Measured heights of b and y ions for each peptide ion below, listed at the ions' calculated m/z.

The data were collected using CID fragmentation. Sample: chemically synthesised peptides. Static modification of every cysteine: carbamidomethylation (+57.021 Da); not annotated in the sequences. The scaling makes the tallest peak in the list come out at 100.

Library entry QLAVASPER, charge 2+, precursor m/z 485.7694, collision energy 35
175.119;5 y1+
242.150;13 b2+
280.145;1 y5++
304.162;1 y2+
313.187;12 b3+
329.680;4 y6++
365.198;5 y7++
401.214;35 y3+
412.255;11 b4+
421.740;1 y8++
488.246;1 y4+
559.283;100 y5+
570.325;3 b6+
658.352;19 y6+
667.377;1 b7+
729.389;32 y7+
796.420;1 b8+
842.473;1 y8+

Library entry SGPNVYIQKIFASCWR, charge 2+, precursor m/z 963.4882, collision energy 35
356.156;3 b4+
361.198;3 y2+
455.225;12 b5+
494.267;1 b9++
521.229;10 y3+
534.276;1 y8++
598.306;1 y9++
608.261;30 y4+
618.288;11 b6+
624.343;1 b11++
679.298;38 y5+
703.377;4 b13++
731.372;18 b7+
736.379;11 y11++
783.393;2 b14++
785.914;6 y12++
826.366;100 y6+
859.431;8 b8+
876.432;1 b15++
939.451;67 y7+
987.526;8 b9+
1067.546;52 y8+
1100.610;40 b10+
1195.604;83 y9+
1247.678;14 b11+
1308.688;58 y10+
1318.715;13 b12+
1405.747;3 b13+
1471.751;78 y11+
1565.778;1 b14+
1570.820;5 y12+
1684.863;3 y13+
1751.857;4 b15+
1781.916;1 y14+

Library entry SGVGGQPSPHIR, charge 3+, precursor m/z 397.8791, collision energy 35
145.061;2 b2+
175.119;1 y1+
213.135;4 y3++
244.129;10 b3+
261.661;1 y4++
288.203;1 y2+
301.151;3 b4+
305.177;1 y5++
353.703;6 y6++
358.172;1 b5+
417.733;1 y7++
425.262;1 y3+
446.243;9 y8++
452.717;1 b10++
474.754;100 y9++
486.231;1 b6+
509.259;1 b11++
522.315;3 y4+
524.288;21 y10++
552.799;3 y11++
583.283;10 b7+
609.347;1 y5+
670.315;1 b8+
706.399;5 y6+

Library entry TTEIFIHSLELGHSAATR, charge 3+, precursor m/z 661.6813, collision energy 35
203.103;4 b2+
253.140;1 y5++
276.167;3 y2+
321.670;6 y6++
332.145;13 b3+
347.204;6 y3+
350.180;5 y7++
406.722;16 y8++
418.241;10 y4+
421.724;1 b7++
445.229;10 b4+
465.240;1 b8++
471.244;3 y9++
505.273;24 y5+
521.782;2 b9++
527.786;5 y10++
571.302;21 y11++
592.298;6 b5+
639.831;57 y12++
642.332;25 y6+
671.356;1 b12++
696.373;38 y13++
699.353;16 y7+
705.382;4 b6+
739.886;9 b13++
769.907;100 y14++
783.402;8 b14++
812.437;8 y8+
818.920;3 b15++
826.449;55 y15++
842.441;5 b7+
854.439;6 b16++
890.971;92 y16++
904.963;2 b17++
929.473;2 b8+
941.480;10 y9+
941.495;10 y17++
1042.557;2 b9+
1054.564;2 y10+
1141.596;5 y11+
1171.599;11 b10+
1278.655;2 y12+
1284.683;1 b11+
1341.705;4 b12+
1391.739;1 y13+

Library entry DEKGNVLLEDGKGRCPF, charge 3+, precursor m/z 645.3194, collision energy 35
187.090;1 b3++
245.077;3 b2+
263.139;5 y2+
290.139;1 y4++
322.156;1 b6++
373.172;1 b3+
378.698;1 b7++
382.697;2 y6++
411.208;25 y7++
423.170;2 y3+
430.193;2 b4+
435.240;1 b8++
468.721;13 y8++
533.243;5 y9++
544.236;2 b5+
557.275;1 b10++
579.271;3 y4+
589.785;14 y10++
636.292;29 y5+
678.344;1 b13++
695.861;8 y12++
752.882;11 y13++
756.389;9 b7+
756.394;9 b14++
764.387;3 y6+
781.393;100 y14++
821.409;9 y7+
836.410;8 b15++
845.441;31 y15++
869.473;6 b8+
884.936;2 b16++
909.962;1 y16++
936.436;5 y8+
998.515;3 b9+
1065.478;4 y9+
1113.542;6 b10+
1170.564;1 b11+
1178.562;2 y10+
1291.646;1 y11+
1298.659;1 b12+
1390.715;1 y12+

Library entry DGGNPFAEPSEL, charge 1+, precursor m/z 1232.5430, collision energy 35
344.120;1 b4+
348.177;1 y3+
441.173;1 b5+
445.229;13 y4+
574.272;6 y5+
588.241;3 b6+
645.309;3 y6+
659.278;5 b7+
788.321;100 b8+
792.377;1 y7+
885.374;2 b9+
889.430;45 y8+
972.406;5 b10+
1003.473;2 y9+
1060.495;2 y10+
1101.448;37 b11+
1117.516;2 y11+

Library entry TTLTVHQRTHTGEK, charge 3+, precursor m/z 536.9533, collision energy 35
203.103;7 b2+
276.155;1 y2+
286.145;1 y5++
316.187;1 b3+
327.184;1 b6++
333.177;2 y3+
336.669;1 y6++
391.214;1 b7++
414.720;2 y7++
417.234;2 b4+
434.225;3 y4+
478.749;6 y8++
516.303;53 b5+
519.788;13 b9++
547.279;9 y9++
571.283;2 y5+
588.318;3 b10++
596.813;7 y10++
638.841;8 b11++
647.337;26 y11++
653.362;4 b6+
667.352;3 b12++
672.331;3 y6+
703.879;100 y12++
731.873;22 b13++
754.402;9 y13++
781.420;1 b7+
828.432;1 y7+
937.521;1 b8+
956.491;1 y8+
1038.569;1 b9+

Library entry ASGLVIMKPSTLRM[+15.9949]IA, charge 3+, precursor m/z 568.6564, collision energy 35
203.139;1 y2+
216.098;1 b3+
310.183;1 y5++
329.182;11 b4+
350.174;1 y3+
360.707;1 y6++
400.739;7 b8++
404.223;1 y7++
428.250;21 b5+
449.265;1 b9++
452.750;11 y8++
492.781;1 b10++
506.276;2 y4+
516.797;12 y9++
541.334;12 b6+
543.305;8 b11++
582.317;25 y10++
599.847;1 b12++
619.360;1 y5+
638.859;56 y11++
672.375;5 b7+
677.897;1 b13++
688.394;100 y12++
720.407;1 y6+
744.936;4 y13++
751.415;5 b14++
773.446;33 y14++
800.470;4 b8+
807.957;6 b15++
816.962;5 y15++
897.523;1 b9+
904.492;6 y8+
984.555;1 b10+
1032.587;1 y9+
1085.602;1 b11+
1163.628;1 y10+
1198.686;1 b12+
1276.712;1 y11+

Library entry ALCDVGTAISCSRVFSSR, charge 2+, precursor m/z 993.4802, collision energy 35
345.159;1 b3+
349.183;1 y3+
460.186;1 b4+
496.251;2 y4+
543.261;1 y9++
559.254;1 b5+
595.320;4 y5+
616.276;1 b6+
635.322;2 y11++
685.846;1 y12++
696.324;1 b13++
714.357;4 y13++
717.324;2 b7+
745.858;2 b14++
751.421;1 y6+
763.891;100 y14++
788.361;2 b8+
819.392;1 b15++
821.404;5 y15++
838.453;2 y7+
901.420;4 y16++
901.445;4 b9+
957.962;4 y17++
998.484;1 y8+
1085.516;2 y9+
1148.507;1 b11+
1198.600;1 y10+
1269.637;1 y11+
1370.685;1 y12+
1391.641;3 b13+
1427.706;1 y13+
1490.709;2 b14+
1526.774;1 y14+
1637.777;1 b15+
1641.801;1 y15+
1724.809;1 b16+
1811.841;3 b17+

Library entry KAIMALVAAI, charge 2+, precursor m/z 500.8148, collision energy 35
200.139;1 b2+
203.139;10 y2+
258.154;1 b5++
274.176;12 y3+
313.223;3 b3+
364.230;1 b7++
373.245;10 y4+
399.749;25 b8++
435.267;100 b9++
444.264;5 b4+
486.329;16 y5+
515.301;8 b5+
557.366;5 y6+
628.385;13 b6+
688.406;2 y7+
727.453;28 b7+
798.491;29 b8+
801.490;1 y8+
869.528;58 b9+
872.527;1 y9+

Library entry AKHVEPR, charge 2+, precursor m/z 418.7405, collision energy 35
175.119;7 y1+
200.139;18 b2+
272.172;37 y2+
283.158;1 b5++
319.174;100 y5++
337.198;4 b3+
383.222;7 y6++
401.214;36 y3+
436.267;5 b4+
500.283;20 y4+
565.309;23 b5+
637.342;45 y5+
662.362;1 b6+

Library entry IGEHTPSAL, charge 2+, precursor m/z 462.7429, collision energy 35
132.102;5 y1+
171.113;2 b2+
203.139;17 y2+
219.111;1 b4++
290.171;2 y3+
300.155;2 b3+
313.169;1 y6++
361.677;4 b7++
377.690;1 y7++
387.224;26 y4+
397.196;62 b8++
406.201;5 y8++
437.214;12 b4+
488.271;12 y5+
538.262;22 b5+
625.330;4 y6+
635.315;1 b6+
722.347;26 b7+
754.373;6 y7+
793.384;100 b8+
811.394;16 y8+

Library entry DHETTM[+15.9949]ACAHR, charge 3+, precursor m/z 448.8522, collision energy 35
156.593;3 y2++
175.119;26 y1+
192.111;2 y3++
242.095;3 b4++
253.093;48 b2+
272.126;15 y4++
292.619;1 b5++
307.645;12 y5++
312.178;25 y2+
366.137;7 b6++
381.163;18 y6++
382.136;26 b3+
383.215;67 y3+
401.655;19 b7++
431.687;100 y7++
482.210;34 y8++
483.183;6 b4+
517.189;21 b9++
543.246;62 y4+
546.732;66 y9++
584.231;19 b5+
585.719;27 b10++
614.283;48 y5+
615.261;26 y10++
731.266;12 b6+
761.318;3 y6+
802.304;13 b7+
862.366;1 y7+
962.334;2 b8+
963.414;1 y8+
1033.371;1 b9+

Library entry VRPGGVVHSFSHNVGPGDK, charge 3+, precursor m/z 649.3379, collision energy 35
234.140;1 b5++
237.121;2 y5++
256.177;7 b2+
262.140;2 y2+
319.161;3 y3+
333.208;2 b7++
353.230;1 b3+
401.738;21 b8++
410.251;5 b4+
412.206;8 y8++
416.214;11 y4+
445.254;20 b9++
455.723;13 y9++
467.272;6 b5+
473.235;33 y5+
518.788;10 b10++
529.257;13 y10++
562.304;22 b11++
566.341;17 b6+
572.304;59 y6+
572.773;59 y11++
630.833;54 b12++
641.302;84 y12++
665.409;42 b7+
686.347;20 y7+
687.855;25 b13++
690.836;4 y13++
737.389;44 b14++
740.371;6 y14++
765.900;25 b15++
797.392;7 y16++
802.468;31 b8+
814.426;13 b16++
823.406;17 y8+
842.937;25 b17++
845.918;51 y17++
889.500;10 b9+
900.450;89 b18++
910.438;100 y9+
923.969;4 y18++
1036.569;7 b10+
1057.506;14 y10+
1123.601;2 b11+
1144.538;17 y11+
1260.660;1 b12+
1281.597;2 y12+
1374.703;1 b13+